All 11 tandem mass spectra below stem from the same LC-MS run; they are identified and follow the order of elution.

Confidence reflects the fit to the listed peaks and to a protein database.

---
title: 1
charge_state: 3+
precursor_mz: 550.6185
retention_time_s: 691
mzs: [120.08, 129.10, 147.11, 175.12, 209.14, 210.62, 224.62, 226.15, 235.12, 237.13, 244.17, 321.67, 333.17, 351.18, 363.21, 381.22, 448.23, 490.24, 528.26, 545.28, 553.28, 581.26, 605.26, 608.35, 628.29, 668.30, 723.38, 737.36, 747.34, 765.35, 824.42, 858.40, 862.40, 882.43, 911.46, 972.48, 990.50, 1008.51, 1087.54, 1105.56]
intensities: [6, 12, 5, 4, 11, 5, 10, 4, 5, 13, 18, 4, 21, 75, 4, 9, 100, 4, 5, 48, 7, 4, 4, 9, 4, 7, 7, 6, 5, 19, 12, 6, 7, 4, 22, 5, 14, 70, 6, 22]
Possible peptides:
1) HVNPPPPSTDNIHPK, 99%
Matched peaks: 147.11 y1 +K, 244.17 y2 +P, 381.22 y3 +H, 608.35 y5 +NI, 723.38 y6 +D, 824.42 y7 +T, 911.46 y8 +S, 1008.51 y9 +P, 1105.56 y10 +P, 553.28 y10 2+, 237.13 b2 +HV, 351.18 b3 +N, 448.23 b4 +P, 224.62 b4 2+, 545.28 b5 +P, 321.67 b6 2+ +P, 129.10 y1-H2O, 226.15 y2-H2O, 363.21 y3-H2O, 990.50 y9-H2O, 333.17 b3-H2O, 528.26 b5-NH3, 209.14 a2, 235.12 HP internal, 628.29 PSTDNI internal

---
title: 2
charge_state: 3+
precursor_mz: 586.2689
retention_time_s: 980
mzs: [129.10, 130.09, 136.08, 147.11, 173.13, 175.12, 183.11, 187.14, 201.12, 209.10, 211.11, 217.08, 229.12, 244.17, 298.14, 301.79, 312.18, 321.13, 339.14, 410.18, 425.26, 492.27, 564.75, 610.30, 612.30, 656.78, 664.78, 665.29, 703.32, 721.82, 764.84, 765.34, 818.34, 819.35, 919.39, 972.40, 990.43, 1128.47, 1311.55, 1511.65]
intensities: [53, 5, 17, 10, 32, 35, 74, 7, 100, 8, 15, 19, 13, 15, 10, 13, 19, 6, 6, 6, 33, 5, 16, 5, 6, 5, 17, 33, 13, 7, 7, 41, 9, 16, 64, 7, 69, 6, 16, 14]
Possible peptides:
1) EVSLSNHATDM(+31.99)DIHR, 90%
Matched peaks: 175.12 y1 +R, 312.18 y2 +H, 425.26 y3 +I, 703.32 y5 +M(+31.99)D, 818.34 y6 +D, 919.39 y7 +T, 990.43 y8 +A, 664.78 y11 2+ +SNH, 764.84 y13 2+ +SL, 229.12 b2 +EV, 972.40 y8-H2O, 1311.55 y11-NH3, 1511.65 y13-NH3, 211.11 b2-H2O, 298.14 b3-H2O, 612.30 b6-H2O, 201.12 a2, 209.10 HA internal, 217.08 TD internal, 321.13 SNH-H2O internal, 339.14 SNH internal, 410.18 SNHA internal

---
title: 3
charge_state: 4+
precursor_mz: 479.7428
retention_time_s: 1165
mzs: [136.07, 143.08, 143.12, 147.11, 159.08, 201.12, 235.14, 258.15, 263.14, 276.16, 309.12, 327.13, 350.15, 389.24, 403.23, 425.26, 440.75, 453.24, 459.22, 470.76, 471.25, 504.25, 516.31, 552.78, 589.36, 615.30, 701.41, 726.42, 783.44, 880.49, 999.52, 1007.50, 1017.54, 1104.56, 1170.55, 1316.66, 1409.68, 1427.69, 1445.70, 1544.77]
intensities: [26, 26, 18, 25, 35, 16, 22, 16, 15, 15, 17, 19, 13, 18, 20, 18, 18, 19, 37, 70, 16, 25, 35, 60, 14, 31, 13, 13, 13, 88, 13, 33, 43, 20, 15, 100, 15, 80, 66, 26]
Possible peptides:
1) AATGAVESPDHPGHSILEK, 99%
Matched peaks: 147.11 y1 +K, 276.16 y2 +E, 389.24 y3 +L, 589.36 y5 +SI, 726.42 y6 +H, 783.44 y7 +G, 880.49 y8 +P, 440.75 y8 2+, 1017.54 y9 +H, 1316.66 y12 +SPD, 1445.70 y13 +E, 1544.77 y14 +V, 143.08 b2 +AA, 258.15 y2-H2O, 1427.69 y13-H2O, 453.24 b6-H2O, 159.08 TG internal, 201.12 SI internal, 350.15 PDH internal

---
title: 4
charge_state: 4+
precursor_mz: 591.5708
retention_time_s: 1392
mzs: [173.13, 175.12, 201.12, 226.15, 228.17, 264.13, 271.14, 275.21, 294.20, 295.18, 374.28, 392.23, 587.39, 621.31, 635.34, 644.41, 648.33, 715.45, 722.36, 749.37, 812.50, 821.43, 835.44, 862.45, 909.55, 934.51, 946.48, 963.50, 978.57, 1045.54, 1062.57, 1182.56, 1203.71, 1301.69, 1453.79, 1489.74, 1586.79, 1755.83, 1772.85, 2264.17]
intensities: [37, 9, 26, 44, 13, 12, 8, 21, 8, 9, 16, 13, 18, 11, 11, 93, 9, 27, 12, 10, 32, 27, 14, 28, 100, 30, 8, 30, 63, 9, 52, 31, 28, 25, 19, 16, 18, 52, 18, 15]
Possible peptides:
1) VTLNHQQLQPKS(+79.97)PPAGGGVVKK, 95%
Matched peaks: 275.21 y2 +KK, 374.28 y3 +V, 587.39 y6 +GGV, 294.20 y6 2+, 644.41 y7 +G, 715.45 y8 +A, 812.50 y9 +P, 909.55 y10 +P, 1301.69 y13 +PKS(+79.97), 2264.17 y21, 201.12 b2 +VT, 821.43 b7, 934.51 b8 +L, 1062.57 b9 +Q, 978.57 y11-H3PO4, 1203.71 y13-H3PO4, 1045.54 b9-NH3, 1453.79 b13-H3PO4, 173.13 a2, 226.15 PK internal, 228.17 VK internal, 271.14 GGGV internal

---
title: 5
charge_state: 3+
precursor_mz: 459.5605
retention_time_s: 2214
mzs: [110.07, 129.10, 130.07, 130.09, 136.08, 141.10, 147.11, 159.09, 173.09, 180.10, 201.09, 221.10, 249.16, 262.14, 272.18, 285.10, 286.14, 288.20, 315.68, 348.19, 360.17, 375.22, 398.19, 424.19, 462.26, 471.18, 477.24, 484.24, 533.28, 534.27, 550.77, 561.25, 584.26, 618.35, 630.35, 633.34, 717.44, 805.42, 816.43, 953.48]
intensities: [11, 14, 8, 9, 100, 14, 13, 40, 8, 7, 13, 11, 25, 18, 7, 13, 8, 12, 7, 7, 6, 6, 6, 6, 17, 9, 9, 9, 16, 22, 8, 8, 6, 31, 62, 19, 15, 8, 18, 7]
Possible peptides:
1) YLM(+15.99)HWPASLDK, 99%
Matched peaks: 147.11 y1 +K, 262.14 y2 +D, 375.22 y3 +L, 462.26 y4 +S, 630.35 y6 +PA, 315.68 y6 2+, 816.43 y7 +W, 953.48 y8 +H, 477.24 y8 2+, 550.77 y9 2+ +M(+15.99), 424.19 b3 +YLM(+15.99), 561.25 b4 +H, 129.10 y1-H2O, 130.09 y1-NH3, 249.16 a2, 285.10 M(+15.99)H internal, 398.19 LM(+15.99)H internal, 471.18 M(+15.99)HW internal, 484.24 PASLD internal, 584.26 LM(+15.99)HW internal, 110.07 immonium H, 136.08 immonium Y, 159.09 immonium W

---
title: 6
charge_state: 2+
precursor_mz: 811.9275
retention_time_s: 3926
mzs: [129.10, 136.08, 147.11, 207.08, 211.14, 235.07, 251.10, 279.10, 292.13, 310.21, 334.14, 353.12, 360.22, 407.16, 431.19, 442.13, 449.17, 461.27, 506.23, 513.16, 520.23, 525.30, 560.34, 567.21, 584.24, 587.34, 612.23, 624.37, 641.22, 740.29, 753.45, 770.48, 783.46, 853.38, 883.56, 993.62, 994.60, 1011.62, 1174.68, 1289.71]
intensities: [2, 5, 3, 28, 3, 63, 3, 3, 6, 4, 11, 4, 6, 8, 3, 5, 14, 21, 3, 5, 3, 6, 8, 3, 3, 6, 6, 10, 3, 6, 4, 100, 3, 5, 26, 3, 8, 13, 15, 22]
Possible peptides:
1) M(+31.99)AVDYQIPLVTNVK, 85%
Matched peaks: 147.11 y1 +K, 360.22 y3 +NV, 461.27 y4 +T, 560.34 y5 +V, 770.48 y7 +PL, 883.56 y8 +I, 1011.62 y9 +Q, 1174.68 y10 +Y, 1289.71 y11 +D, 235.07 b2 +M(+31.99)A, 334.14 b3 +V, 449.17 b4 +D, 612.23 b5 +Y, 740.29 b6 +Q, 853.38 b7 +I, 129.10 y1-H2O, 753.45 y7-NH3, 993.62 y9-H2O, 994.60 y9-NH3, 207.08 a2, 584.24 a5, 211.14 IP internal, 251.10 DY-CO internal, 279.10 DY internal, 292.13 YQ internal, 310.21 PLV internal, 407.16 DYQ internal, 506.23 VDYQ internal, 525.30 PLVTN internal, 624.37 PLVTNV internal, 136.08 immonium Y

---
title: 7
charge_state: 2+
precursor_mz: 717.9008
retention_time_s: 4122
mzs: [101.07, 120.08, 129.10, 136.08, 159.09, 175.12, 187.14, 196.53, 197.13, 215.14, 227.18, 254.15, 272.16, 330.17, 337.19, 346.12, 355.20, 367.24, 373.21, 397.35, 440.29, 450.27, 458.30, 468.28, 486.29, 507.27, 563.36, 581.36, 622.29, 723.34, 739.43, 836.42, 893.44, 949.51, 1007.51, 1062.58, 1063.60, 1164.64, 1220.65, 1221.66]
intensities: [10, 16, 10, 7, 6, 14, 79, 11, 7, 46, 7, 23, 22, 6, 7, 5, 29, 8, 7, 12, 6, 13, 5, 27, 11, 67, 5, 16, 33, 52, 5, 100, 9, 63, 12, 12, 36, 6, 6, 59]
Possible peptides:
1) TLGTLIITN(+0.98)GQFR, 99%
Matched peaks: 175.12 y1 +R, 507.27 y4 +GQF, 622.29 y5 +N(+0.98), 723.34 y6 +T, 836.42 y7 +I, 949.51 y8 +I, 1062.58 y9 +L, 1220.65 y11 +GT, 215.14 b2 +TL, 272.16 b3 +G, 373.21 b4 +T, 486.29 b5 +L, 197.13 b2-H2O, 254.15 b3-H2O, 355.20 b4-H2O, 468.28 b5-H2O, 581.36 b6-H2O, 187.14 a2, 458.30 a5, 227.18 LI internal, 330.17 ITN(+0.98) internal, 101.07 immonium Q, 120.08 immonium F

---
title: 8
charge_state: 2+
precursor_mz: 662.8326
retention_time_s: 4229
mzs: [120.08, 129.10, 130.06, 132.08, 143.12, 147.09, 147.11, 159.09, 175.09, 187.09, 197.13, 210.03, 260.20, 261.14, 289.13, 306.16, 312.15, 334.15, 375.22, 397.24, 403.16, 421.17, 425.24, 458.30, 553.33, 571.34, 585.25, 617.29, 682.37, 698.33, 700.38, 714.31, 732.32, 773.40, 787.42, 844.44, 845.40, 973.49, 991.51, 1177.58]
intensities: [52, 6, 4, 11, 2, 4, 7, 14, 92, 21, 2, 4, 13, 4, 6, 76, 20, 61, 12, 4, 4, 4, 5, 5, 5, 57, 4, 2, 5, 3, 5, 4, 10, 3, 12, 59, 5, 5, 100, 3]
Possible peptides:
1) FWFGSEPVDLK, 99%
Matched peaks: 147.11 y1 +K, 260.20 y2 +L, 375.22 y3 +D, 571.34 y5 +PV, 700.38 y6 +E, 787.42 y7 +S, 844.44 y8 +G, 991.51 y9 +F, 1177.58 y10 +W, 334.15 b2 +FW, 129.10 y1-H2O, 553.33 y5-H2O, 682.37 y6-H2O, 973.49 y9-H2O, 306.16 a2, 197.13 PV internal, 312.15 PVD internal, 421.17 FGSE internal, 425.24 PVDL internal, 120.08 immonium F, 159.09 immonium W

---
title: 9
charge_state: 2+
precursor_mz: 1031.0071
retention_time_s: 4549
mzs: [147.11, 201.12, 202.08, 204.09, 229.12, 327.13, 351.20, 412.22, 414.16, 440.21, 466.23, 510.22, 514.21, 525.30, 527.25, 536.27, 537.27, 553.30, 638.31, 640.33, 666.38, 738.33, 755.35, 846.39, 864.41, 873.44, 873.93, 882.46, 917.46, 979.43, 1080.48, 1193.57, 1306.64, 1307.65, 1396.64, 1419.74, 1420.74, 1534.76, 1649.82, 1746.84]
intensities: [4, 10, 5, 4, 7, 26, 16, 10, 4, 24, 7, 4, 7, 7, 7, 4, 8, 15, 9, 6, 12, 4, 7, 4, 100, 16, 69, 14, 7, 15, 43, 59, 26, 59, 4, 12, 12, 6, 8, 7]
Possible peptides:
1) DISPNN(+0.98)IIITDPETADGFK, 95%
Matched peaks: 147.11 y1 +K, 351.20 y3 +GF, 466.23 y4 +D, 537.27 y5 +A, 638.31 y6 +T, 864.41 y8 +PE, 979.43 y9 +D, 1080.48 y10 +T, 1193.57 y11 +I, 1306.64 y12 +I, 1419.74 y13 +I, 1534.76 y14 +N(+0.98), 873.44 y16 2+ +PN, 229.12 b2 +DI, 527.25 b5 +SPN, 755.35 b7 +N(+0.98)I, 846.39 y8-H2O, 510.22 b5-NH3, 738.33 b7-NH3, 201.12 a2, 327.13 PNN(+0.98) internal, 412.22 ISPN internal, 414.16 SPNN(+0.98) internal, 440.21 PNN(+0.98)I internal, 514.21 PETAD internal, 553.30 PNN(+0.98)II internal, 666.38 PNN(+0.98)III internal, 1420.74 y13 13C

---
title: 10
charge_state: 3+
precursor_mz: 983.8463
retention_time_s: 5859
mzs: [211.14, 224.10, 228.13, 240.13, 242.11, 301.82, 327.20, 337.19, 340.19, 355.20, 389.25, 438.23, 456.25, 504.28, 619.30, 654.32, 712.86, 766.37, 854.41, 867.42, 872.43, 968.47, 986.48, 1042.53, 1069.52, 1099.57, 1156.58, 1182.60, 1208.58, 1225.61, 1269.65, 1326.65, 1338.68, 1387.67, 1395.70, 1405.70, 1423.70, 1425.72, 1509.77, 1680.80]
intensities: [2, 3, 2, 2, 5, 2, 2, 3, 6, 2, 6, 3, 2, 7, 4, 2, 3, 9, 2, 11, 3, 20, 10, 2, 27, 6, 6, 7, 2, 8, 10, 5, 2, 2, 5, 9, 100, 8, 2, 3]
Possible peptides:
1) AVPLESGSTSLNLGSLPGSLTTTFDDTLR, 90%
Matched peaks: 389.25 y3 +TLR, 504.28 y4 +D, 619.30 y5 +D, 766.37 y6 +F, 867.42 y7 +T, 968.47 y8 +T, 1069.52 y9 +T, 1182.60 y10 +L, 1326.65 y12 +GS, 1423.70 y13 +P, 1156.58 b12, 1405.70 y13-H2O, 1395.70 b15-H2O, 1509.77 b16-NH3, 224.10 PGS-H2O internal, 228.13 LN internal, 242.11 PGS internal, 340.19 PLE internal, 355.20 GSLP internal, 456.25 PGSLT internal

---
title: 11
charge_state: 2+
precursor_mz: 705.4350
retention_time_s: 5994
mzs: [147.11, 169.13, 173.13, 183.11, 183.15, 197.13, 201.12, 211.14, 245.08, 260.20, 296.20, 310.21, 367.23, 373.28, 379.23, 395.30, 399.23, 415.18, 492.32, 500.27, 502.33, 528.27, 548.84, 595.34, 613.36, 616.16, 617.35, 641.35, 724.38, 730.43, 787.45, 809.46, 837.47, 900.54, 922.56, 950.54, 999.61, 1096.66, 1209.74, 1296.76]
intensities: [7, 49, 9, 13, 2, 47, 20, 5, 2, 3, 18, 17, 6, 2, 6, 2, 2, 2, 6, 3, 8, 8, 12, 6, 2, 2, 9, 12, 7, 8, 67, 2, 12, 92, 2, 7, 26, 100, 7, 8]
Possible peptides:
1) ISAPVVLLDEILK, 99%
Matched peaks: 147.11 y1 +K, 260.20 y2 +L, 373.28 y3 +I, 502.33 y4 +E, 617.35 y5 +D, 730.43 y6 +L, 1209.74 y11, 1296.76 y12 +S, 201.12 b2 +IS, 183.11 b2-H2O, 173.13 a2

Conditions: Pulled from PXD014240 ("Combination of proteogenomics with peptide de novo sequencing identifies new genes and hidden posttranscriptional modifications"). The sample was sourced from Sordaria macrospora. Sample conditions: strain: R19027 (wild type); genotype: wild type; genome: PRJNA391581; material: mycelium; time: 7 days; medium: BMM liquid medium; method: trypsin digestion, pH 8. Proteolytic enzyme: trypsin.